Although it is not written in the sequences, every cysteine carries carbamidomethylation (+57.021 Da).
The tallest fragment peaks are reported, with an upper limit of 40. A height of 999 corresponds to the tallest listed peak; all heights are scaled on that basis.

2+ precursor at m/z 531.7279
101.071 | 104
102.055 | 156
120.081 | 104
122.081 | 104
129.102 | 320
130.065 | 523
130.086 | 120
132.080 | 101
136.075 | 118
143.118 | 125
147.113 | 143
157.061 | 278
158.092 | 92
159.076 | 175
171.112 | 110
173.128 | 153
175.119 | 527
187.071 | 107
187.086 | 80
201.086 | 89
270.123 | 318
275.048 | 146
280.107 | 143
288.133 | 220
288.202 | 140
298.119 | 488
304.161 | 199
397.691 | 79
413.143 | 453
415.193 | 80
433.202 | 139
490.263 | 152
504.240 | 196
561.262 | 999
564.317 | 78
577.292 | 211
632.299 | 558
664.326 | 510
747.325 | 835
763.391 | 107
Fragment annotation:
175.119: y1+ +R
304.161: y2+ +E
433.202: y3+ +E
504.240: y4+ +A
561.262: y5+ +G
632.299: y6+ +A
747.325: y7+ +D
158.092: y1-NH3+
415.193: y3-H2O+
298.119: b2-H2O+
413.143: b3-H2O+
102.055: a1+
288.133: a2+
159.076: DA-CO internal
187.071: DA internal
201.086: AE internal
Candidate: EWDAGAEER (confident)
Modifications: none
Calculated monoisotopic mass: 1061.4414 Da
Share of listed intensity explained: 55%
Cleavages seen: 7 of 8
Protein match: TCP domain-containing protein (Mp_7g09490, A0AAF6BXS8)
Location: 422-430
Precursor neutral mass: 1061.441 Da
Order not shown by the fragments: E1-W2
Looks chimeric with: QKGESPTTVSSSIDR (3+, m/z 531.27): y4+ 490.263, y5+ 577.292, y6+ 664.326, y7+ 763.391

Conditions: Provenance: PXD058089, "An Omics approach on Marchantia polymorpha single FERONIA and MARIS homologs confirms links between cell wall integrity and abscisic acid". Organism of origin: Marchantia polymorpha. Sample conditions: run type: fraction series; material: thallus with rhizoids; pooled conditions: Tak-1, Tak-2, Mpfer-1, Mpmri-1; extract: strong cation exchange fractionation; fraction: SCX fraction 6. The proteins had been digested by trypsin. Which instrument and fragmentation? Q Exactive Plus and HCD.